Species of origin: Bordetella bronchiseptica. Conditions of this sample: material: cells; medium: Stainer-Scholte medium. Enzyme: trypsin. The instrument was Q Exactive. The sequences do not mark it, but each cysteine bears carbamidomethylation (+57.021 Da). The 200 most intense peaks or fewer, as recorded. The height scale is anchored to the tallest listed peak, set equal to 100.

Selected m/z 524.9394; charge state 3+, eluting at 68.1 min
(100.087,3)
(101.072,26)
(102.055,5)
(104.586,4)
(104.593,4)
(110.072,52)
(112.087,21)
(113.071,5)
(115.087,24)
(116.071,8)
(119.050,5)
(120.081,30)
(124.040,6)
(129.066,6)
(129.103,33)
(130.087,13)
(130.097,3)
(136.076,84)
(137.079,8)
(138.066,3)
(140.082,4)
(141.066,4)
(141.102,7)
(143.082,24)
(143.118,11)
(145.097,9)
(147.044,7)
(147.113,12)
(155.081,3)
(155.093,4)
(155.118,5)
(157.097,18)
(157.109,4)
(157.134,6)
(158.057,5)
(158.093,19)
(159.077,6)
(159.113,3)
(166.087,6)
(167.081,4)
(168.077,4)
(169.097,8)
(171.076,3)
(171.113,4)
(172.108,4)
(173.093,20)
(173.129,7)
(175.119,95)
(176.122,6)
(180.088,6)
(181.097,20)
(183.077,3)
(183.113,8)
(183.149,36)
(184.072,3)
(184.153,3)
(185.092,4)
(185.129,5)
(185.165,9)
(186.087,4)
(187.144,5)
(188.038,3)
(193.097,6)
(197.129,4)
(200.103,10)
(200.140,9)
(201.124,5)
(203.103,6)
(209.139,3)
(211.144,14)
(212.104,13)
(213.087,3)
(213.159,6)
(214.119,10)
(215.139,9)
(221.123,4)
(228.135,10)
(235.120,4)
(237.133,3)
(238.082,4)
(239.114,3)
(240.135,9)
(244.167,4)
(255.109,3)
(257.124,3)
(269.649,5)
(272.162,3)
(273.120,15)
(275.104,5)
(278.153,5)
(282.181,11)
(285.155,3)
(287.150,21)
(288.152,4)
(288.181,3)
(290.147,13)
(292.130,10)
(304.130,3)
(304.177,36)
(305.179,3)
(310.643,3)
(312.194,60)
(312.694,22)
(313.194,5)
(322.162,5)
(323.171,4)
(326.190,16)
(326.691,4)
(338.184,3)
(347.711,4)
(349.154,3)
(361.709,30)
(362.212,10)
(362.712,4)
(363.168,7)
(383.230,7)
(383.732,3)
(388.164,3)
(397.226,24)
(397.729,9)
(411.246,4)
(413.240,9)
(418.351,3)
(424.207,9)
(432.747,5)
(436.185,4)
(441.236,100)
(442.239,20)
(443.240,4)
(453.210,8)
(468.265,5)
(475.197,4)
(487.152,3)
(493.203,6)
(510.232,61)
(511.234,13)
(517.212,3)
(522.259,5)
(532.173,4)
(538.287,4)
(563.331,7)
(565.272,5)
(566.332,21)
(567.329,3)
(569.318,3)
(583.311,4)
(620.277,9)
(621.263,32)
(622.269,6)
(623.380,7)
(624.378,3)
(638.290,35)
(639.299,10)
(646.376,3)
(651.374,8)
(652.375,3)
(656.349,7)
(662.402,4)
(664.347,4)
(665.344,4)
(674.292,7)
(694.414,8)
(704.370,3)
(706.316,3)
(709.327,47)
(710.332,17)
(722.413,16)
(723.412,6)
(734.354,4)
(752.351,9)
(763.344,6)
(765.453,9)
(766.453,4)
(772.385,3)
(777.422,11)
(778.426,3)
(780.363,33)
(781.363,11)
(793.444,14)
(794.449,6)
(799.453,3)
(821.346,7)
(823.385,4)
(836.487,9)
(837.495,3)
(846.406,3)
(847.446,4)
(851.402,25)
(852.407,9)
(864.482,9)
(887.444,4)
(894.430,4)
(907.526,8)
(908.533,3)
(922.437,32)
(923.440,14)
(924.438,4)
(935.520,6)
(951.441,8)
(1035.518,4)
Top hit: FRHPLAAAAQGYDR
Estimated probability: 99%
Elemental formula: C70H105N23O19
Calculated mass: 1571.7957 Da
Species: Bordetella bronchiseptica
Neutral mass: 1571.796 Da
Order taken from the database: F1-R2
Assigned peaks: 441.236 [b3]; 175.119 [y1]; 136.076 [imm Y]; 510.232 [y4]; 110.072 [imm H]; 709.327 [y6]; 183.149 [int(PL-CO)]; 304.177 [b2]; 638.290 [y5]; 780.363 [y7]; 621.263 [y5-NH3]; 922.437 [y9]; 361.709 [b6^2+]; 120.081 [imm F]; 101.072 [imm Q]; 851.402 [y8]; 115.087 [int(AA-CO)]; 397.226 [b7^2+]; 143.082 [int(AA)]; 112.087 [imm R-NH3]; 287.150 [b2-NH3]; 442.239 [b3 isotope]; 158.093 [y1-NH3]; 710.332 [y6 isotope]; 722.413 [b6]; 326.190 [b5^2+]; 273.120 [y2-NH3]; 793.444 [b7]; 211.144 [int(PL)]; 923.440 [y9 isotope]; 290.147 [y2]; 511.234 [y4 isotope]; 781.363 [y7 isotope]; 282.181 [int(PLA)]; 200.103 [int(AQ)]; 639.299 [y5 isotope]; 214.119 [int(AAA)]; 362.212 [b6^2+ isotope]; 765.453 [a7]; 424.207 [b3-NH3]; 852.407 [y8 isotope]; 620.277 [y5-H2O]; 397.729 [b7^2+ isotope]; 413.240 [a3]; 864.482 [b8]; 836.487 [a8]; 137.079 [imm Y isotope]; 907.526 [a9]; 651.374 [b5]; 453.210 [y3]; 694.414 [a6]; 623.380 [a5]; 794.449 [b7 isotope]; 176.122 [y1 isotope]; 935.520 [b9]; 763.344 [y7-NH3]; 723.412 [b6 isotope]; 157.134 [int(LA-CO)]; 493.203 [y4-NH3]; 622.269 [y5-NH3 isotope]; 432.747 [b8^2+]; 185.129 [int(LA)]; 468.265 [b9^2+]; 269.649 [b4^2+]; 186.087 [int(QG)]; 924.438 [y9 2nd isotope]; 1035.518 [y10]; 538.287 [b4]; 288.152 [b2-NH3 isotope]; 436.185 [y3-NH3]; 157.109 [y1-H2O]; 766.453 [a7 isotope]; 326.691 [b5^2+ isotope]; 221.123 [b3^2+]; 443.240 [b3 2nd isotope]; 235.120 [int(HP)]; 362.712 [b6^2+ 2nd isotope]; 172.108 [int(AQ-CO)]; 305.179 [b2 isotope]; 624.378 [a5 isotope]; 837.495 [a8 isotope]; 349.154 [int(QGY)]; 704.370 [y13-H2O^2+]; 285.155 [int(AAAA)]; 257.124 [int(AQG)]; 908.533 [a9 isotope]; 310.643 [y5-H2O^2+]; 184.153 [int(PL-CO) isotope]; 652.375 [b5 isotope]